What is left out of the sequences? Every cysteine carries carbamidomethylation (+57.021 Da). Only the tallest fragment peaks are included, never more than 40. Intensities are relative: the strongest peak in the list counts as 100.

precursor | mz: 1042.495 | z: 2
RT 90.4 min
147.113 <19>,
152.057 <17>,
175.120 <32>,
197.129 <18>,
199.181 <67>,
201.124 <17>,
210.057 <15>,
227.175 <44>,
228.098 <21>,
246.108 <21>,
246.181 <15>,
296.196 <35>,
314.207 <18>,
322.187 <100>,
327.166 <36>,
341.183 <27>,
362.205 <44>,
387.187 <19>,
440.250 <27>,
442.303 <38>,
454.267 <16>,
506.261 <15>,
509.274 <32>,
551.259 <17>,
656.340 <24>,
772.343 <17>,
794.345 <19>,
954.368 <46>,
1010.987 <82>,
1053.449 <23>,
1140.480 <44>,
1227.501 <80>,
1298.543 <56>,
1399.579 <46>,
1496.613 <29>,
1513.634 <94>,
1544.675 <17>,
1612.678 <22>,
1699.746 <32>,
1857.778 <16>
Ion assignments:
175.120 y1
322.187 y2
551.259 y4
794.345 y6
954.368 y7
1053.449 y8
1140.480 y9
1227.501 y10
1298.543 y11
1399.579 y12
1513.634 y13
1612.678 y14
1699.746 y15
1857.778 y17
227.175 b2
314.207 b3
1496.613 y13-NH3
296.196 b3-H2O
454.267 b5-H2O
199.181 a2
201.124 int. IS
228.098 int. SAS-H2O
246.108 int. SAS
Call: IISASVNTASSVCNENDFR (0.99)
Modifications: only the fixed ones; Formula: C85H138N26O33S; Cleavages seen: 15 of 18; Measured neutral mass: 2082.975 Da

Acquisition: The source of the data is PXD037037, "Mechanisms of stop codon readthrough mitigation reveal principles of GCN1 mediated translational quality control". Species listed for the study: Caenorhabditis elegans and Homo sapiens. The peptides result from digestion with trypsin. Instrument and fragmentation method: Q Exactive HF, HCD.